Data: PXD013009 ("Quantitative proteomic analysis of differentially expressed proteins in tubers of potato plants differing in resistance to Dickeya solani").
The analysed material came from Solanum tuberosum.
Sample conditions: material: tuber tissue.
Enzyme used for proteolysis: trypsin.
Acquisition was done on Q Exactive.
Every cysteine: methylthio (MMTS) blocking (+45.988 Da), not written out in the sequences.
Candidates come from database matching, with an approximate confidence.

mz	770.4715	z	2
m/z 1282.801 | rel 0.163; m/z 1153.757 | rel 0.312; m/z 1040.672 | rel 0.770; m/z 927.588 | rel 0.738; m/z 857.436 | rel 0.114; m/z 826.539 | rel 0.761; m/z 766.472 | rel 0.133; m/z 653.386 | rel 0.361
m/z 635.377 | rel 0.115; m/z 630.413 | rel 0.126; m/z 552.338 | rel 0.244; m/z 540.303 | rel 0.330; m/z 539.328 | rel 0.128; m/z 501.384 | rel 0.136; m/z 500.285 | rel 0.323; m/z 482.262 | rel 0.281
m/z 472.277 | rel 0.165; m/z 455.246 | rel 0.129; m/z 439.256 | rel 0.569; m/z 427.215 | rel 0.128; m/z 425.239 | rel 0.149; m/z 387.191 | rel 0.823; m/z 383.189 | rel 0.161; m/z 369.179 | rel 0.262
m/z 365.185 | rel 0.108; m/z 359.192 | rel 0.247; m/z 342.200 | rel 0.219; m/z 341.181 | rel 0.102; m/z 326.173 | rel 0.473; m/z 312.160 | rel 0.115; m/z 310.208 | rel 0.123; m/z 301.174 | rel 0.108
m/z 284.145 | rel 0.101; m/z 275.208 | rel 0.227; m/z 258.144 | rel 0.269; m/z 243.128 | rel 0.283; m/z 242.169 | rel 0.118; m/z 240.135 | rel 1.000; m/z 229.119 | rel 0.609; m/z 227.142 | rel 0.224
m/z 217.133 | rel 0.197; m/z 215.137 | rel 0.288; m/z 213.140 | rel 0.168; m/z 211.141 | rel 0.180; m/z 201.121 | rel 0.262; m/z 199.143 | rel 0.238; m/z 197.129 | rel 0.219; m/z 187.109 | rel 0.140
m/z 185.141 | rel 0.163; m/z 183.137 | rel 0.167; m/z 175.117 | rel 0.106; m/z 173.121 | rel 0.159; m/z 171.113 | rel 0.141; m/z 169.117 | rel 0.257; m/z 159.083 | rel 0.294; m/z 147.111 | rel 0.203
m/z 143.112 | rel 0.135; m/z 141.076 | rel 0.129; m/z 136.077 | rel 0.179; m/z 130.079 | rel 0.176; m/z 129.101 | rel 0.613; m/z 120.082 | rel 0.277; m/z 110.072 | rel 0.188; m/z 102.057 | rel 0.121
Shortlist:
- GTVEIITPVELIKK, highly likely, 90%
- GTVEIITPVEIIKK, less likely, 5%
The sequence fits with Ile and with Leu.
Modified residues: none
Calculated monoisotopic mass: 1538.9283 Da
Precursor mass error: +0.1 ppm
Bonds covered: 8 of 13
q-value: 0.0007
Annotation for the leading candidate: imm. E = 102.057; y1-H2O+ = 129.101; y1+ = 147.111; b3-H2O+ = 240.135; b3+ = 258.144; y2+ = 275.208; internal-PVE = 326.173; internal-VEI = 342.200; a4+ = 359.192; b4-H2O+ = 369.179; b4+ = 387.191; internal-PVEL = 439.256; b5-H2O+ = 482.262; internal-PVELI = 552.338; y5+ = 630.413; y7+ = 826.539; y8+ = 927.588; y9+ = 1040.672; y10+ = 1153.757; y11+ = 1282.801